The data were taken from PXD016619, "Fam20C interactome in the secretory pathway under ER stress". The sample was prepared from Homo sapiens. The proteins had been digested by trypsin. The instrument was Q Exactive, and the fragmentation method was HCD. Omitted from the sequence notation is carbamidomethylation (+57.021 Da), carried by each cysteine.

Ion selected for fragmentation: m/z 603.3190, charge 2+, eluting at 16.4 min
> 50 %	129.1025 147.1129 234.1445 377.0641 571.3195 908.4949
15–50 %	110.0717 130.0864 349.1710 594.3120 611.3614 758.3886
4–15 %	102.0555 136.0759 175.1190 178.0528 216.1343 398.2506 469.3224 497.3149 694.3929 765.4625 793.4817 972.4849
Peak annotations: 129.10 [y1-H2O], 130.09 [y1-NH3], 147.11 [y1], 216.13 [y2-H2O], 234.14 [y2], 349.17 [y3], 398.25 [b4], 469.32 [a5], 497.31 [b5], 571.32 [prec-CH4SO++], 594.31 [prec-H2O++], 611.36 [b6], 758.39 [b7], 908.49 [b9-CH4SO], 972.48 [b9]
First choice: RGLAVNM[Oxidation]VDSK (confidence 0.99)
PTMs: oxidation on M7 | Monoisotopic mass: 1204.6234 Da | Share of listed intensity explained: 78% | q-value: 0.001 | Precursor neutral mass: 1204.623 Da | Residues the ladder does not order: R1-A4